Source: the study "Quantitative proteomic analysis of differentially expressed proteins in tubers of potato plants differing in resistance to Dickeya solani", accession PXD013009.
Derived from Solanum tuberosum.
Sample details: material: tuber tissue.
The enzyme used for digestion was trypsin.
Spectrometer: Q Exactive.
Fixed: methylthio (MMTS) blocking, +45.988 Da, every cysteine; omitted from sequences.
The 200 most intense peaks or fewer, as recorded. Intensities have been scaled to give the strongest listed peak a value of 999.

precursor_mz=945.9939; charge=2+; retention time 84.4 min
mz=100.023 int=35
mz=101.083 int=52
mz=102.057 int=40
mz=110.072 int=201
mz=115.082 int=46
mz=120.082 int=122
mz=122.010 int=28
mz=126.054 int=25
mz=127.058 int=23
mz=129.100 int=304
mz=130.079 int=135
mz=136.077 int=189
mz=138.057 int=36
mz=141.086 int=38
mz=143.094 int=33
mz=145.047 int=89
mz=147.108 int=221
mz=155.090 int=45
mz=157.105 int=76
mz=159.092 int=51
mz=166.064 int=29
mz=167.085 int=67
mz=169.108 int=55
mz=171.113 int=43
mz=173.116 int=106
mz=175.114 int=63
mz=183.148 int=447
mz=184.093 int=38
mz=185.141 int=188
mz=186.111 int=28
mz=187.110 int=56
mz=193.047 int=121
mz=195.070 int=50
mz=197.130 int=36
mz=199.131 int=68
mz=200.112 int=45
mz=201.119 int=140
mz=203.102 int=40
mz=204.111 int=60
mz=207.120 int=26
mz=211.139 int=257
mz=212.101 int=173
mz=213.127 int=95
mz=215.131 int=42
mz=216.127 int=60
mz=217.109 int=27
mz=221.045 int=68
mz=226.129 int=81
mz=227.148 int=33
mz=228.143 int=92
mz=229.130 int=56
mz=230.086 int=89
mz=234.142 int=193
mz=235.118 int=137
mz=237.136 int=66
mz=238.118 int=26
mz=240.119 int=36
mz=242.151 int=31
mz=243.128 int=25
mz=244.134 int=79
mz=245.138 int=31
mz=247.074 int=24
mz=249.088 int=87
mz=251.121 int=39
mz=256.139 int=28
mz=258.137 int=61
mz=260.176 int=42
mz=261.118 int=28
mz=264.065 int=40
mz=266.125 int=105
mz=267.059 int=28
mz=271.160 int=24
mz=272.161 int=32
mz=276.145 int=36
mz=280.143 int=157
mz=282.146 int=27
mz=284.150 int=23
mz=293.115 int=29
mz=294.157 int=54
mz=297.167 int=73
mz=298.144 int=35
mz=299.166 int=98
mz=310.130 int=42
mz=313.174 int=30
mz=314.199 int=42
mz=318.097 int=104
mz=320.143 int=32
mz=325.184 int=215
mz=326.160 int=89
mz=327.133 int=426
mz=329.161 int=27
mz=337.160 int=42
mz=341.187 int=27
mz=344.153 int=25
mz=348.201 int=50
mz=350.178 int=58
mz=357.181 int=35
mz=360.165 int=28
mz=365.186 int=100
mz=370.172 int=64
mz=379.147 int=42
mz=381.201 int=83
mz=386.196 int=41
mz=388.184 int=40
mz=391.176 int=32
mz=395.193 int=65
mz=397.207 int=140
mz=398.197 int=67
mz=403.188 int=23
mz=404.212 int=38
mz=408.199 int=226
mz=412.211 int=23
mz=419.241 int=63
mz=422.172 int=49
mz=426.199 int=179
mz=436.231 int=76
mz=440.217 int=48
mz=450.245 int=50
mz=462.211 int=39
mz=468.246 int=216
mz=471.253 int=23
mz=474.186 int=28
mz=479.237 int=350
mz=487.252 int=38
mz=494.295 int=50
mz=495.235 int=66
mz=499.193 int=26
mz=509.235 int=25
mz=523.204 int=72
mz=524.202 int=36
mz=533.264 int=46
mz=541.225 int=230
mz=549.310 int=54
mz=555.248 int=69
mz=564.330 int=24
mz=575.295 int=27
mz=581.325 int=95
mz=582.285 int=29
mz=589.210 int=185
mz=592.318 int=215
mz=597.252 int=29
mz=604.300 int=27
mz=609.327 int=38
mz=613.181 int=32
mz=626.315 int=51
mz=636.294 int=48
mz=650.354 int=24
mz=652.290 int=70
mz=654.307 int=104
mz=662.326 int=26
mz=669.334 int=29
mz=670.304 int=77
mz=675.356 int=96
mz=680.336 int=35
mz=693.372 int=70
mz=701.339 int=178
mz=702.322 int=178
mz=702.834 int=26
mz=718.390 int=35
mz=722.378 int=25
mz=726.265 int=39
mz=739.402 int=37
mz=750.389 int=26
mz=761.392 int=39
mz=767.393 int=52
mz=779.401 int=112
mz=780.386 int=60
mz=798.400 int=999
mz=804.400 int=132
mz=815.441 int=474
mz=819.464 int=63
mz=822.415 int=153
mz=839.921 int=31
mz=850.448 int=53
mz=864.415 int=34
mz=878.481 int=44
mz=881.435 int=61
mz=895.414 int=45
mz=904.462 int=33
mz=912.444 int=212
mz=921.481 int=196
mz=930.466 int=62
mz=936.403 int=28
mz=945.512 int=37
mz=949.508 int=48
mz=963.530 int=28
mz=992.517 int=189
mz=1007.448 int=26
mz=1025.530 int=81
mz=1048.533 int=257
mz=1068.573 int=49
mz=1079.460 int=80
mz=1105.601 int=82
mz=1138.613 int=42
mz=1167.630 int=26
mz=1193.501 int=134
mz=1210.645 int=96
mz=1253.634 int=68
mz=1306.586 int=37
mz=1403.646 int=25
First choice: VLPNDVDLLNPPAEQEK, probability 90%
Calculated mass: 1889.9735 Da; Bonds covered: 10 of 16; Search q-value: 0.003; Order not shown by the fragments: V1-L2, P3-V6, Q15-K17
Peak annotations:
y3-18: 386.196
y3: 404.212
y4: 533.264
y5: 604.300
y6: 701.339
y7-18: 780.386
y7: 798.400
y15^2: 839.921
y8-17: 895.414
y8: 912.444
y9: 1025.530
y10: 1138.613
y11: 1253.634